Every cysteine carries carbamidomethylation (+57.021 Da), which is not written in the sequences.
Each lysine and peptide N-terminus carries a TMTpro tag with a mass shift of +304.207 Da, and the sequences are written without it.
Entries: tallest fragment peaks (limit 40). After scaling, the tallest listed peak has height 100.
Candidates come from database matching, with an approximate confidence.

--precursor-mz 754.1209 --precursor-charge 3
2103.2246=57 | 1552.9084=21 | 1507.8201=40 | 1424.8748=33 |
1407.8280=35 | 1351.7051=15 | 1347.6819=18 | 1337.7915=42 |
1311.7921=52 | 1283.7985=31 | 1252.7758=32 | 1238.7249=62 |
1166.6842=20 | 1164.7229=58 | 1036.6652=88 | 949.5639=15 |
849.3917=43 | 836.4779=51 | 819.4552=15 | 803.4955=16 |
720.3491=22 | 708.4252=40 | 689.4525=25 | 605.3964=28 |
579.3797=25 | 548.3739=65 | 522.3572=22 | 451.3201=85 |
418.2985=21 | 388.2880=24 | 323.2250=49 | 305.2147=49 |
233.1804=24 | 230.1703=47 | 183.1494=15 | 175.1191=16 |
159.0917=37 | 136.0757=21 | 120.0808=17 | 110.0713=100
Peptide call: KLADQFLQEQK
Estimated probability: 90%
Competing matches: LKADQFLQEQK (10%)
PTMs: only the fixed ones
Chemical formula: C84[13C]21H173N19[15N]6O28
Calculated monoisotopic mass: 2259.3409 Da
Backbone bonds with an ion: 7 of 10
Measured neutral mass: 2259.341 Da
Order not fixed by the main ion series: K1-D4
Annotation (best match): b4 = 1036.67 | y1 = 451.32 | b5 = 1164.72 | b6 = 1311.79 | y4 = 836.48 | tag ion = 305.21 | y3 = 708.43 | b7 = 1424.87 | a6 = 1283.80 | y2 = 579.38 | F immonium = 120.08 | y5 = 949.56 | y4-NH3 = 819.46

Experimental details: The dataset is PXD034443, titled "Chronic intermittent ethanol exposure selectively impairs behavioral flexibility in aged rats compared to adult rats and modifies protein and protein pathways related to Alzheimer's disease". The material is from Rattus norvegicus. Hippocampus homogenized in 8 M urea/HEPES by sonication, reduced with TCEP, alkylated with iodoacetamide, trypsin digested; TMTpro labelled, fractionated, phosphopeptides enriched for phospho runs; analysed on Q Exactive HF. Proteins were subjected to digestion with trypsin. The spectra were recorded on Q Exactive HF.